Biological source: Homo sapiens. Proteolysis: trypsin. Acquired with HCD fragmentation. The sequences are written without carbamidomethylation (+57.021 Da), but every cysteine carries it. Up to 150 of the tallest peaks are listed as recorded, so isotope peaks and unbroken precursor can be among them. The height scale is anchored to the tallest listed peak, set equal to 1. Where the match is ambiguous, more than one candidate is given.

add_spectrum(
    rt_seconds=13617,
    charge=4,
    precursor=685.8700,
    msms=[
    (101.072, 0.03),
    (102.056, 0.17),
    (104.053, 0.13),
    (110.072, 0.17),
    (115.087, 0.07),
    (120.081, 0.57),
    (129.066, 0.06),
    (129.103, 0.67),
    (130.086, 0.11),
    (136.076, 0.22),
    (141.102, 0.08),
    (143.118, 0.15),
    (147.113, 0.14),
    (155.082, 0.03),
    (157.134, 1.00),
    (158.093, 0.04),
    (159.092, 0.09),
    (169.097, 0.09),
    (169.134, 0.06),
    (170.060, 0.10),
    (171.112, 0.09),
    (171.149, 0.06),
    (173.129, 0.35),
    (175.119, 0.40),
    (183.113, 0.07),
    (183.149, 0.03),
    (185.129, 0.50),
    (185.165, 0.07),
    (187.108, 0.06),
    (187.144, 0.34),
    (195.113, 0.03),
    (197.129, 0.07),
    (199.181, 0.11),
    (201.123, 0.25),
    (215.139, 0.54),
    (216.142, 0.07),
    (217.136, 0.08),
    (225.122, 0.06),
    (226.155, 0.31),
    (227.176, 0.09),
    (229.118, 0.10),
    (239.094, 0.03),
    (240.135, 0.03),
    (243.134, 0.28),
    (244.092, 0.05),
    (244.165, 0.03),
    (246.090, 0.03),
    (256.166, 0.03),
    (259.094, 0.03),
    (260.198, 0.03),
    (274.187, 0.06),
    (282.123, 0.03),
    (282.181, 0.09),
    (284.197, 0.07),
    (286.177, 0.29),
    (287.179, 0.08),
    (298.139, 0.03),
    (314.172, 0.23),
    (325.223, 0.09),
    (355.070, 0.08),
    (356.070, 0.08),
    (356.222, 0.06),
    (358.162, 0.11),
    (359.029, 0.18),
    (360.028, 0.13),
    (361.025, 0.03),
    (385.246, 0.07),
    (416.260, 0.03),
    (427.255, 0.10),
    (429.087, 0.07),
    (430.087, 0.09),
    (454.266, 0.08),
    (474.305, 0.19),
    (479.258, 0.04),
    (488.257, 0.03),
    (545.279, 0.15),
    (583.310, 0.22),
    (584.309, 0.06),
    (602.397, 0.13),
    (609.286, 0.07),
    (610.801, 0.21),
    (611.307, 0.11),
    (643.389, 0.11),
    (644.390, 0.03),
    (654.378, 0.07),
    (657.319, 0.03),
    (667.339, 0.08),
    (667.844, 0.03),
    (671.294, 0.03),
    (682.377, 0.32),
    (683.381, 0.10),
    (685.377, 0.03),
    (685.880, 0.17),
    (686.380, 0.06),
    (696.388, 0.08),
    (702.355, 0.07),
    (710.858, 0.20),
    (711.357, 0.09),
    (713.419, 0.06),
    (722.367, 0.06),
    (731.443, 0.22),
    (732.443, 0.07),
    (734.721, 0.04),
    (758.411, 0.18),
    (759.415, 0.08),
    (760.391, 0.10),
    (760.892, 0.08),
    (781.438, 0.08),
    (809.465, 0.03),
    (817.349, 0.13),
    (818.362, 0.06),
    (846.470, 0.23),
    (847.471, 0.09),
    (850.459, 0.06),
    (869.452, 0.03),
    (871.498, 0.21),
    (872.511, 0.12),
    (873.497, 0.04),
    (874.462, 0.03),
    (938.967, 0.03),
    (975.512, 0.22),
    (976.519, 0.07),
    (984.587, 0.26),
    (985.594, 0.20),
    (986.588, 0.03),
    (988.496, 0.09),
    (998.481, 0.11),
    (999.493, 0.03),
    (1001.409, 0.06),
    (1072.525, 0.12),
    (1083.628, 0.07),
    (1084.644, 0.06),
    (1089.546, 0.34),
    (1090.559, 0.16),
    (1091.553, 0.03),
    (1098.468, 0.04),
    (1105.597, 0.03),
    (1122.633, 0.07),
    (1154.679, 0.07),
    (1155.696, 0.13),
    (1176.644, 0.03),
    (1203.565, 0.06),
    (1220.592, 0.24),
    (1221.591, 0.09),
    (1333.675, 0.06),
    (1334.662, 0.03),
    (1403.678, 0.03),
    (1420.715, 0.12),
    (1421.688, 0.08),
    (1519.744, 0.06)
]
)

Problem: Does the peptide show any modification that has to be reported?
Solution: No, there is none to report.

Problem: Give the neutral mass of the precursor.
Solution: In daltons, 2739.451, from (m/z − 1.00728) × 4.

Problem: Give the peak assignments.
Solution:
- immonium E, 102.056
- immonium M, 104.053
- a2, 157.134
- y1-NH3, 158.093
- y1, 175.119
- b2, 185.129
- y2, 274.187
- a3, 286.177
- a3 iso1, 287.179
- b3, 314.172
- PKV internal, 325.223
- y3-NH3, 356.222
- VEE internal, 358.162
- b4, 427.255
- PKVE internal, 454.266
- y4, 474.305
- y8-H2O++, 479.258
- y8++, 488.257
- y9++, 545.279
- y15+++, 583.310
- y5, 602.397
- y10++, 610.801
- y10++ iso1, 611.307
- y11++, 667.339
- y11++ iso1, 667.844
- PKVEEV internal, 682.377
- PKVEEV internal iso1, 683.381
- y12-NH3++, 702.355
- y12++, 710.858
- y12++ iso1, 711.357
- y6-H2O, 713.419
- y6, 731.443
- y6 iso1, 732.443
- y13++, 760.391
- y13++ iso1, 760.892
- y7, 846.470
- y7 iso1, 847.471
- y15++, 874.462
- y16++, 938.967
- y8, 975.512
- y8 iso1, 976.519
- y17++, 988.496
- y9-NH3, 1072.525
- y9, 1089.546
- y9 iso1, 1090.559
- y9 iso2, 1091.553
- b10-NH3, 1105.597
- b10, 1122.633
- y10-NH3, 1203.565
- y10, 1220.592
- y10 iso1, 1221.591
- y11, 1333.675
- y12-NH3, 1403.678
- y12, 1420.715

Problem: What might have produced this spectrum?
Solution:
- ALELLPKVEEVVSLMNEDEKTVVR: strong

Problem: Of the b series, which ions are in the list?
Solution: b2, b3, b4 and b10.

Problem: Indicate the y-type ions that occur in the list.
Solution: y1, y2, y4, y5, y6, y7, y8, y9, y10, y11, y12, y13, y15, y16 and y17.

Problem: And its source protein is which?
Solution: Inhibitor of nuclear factor kappa-B kinase subunit beta (IKBKB, O14920), residues 622 to 645.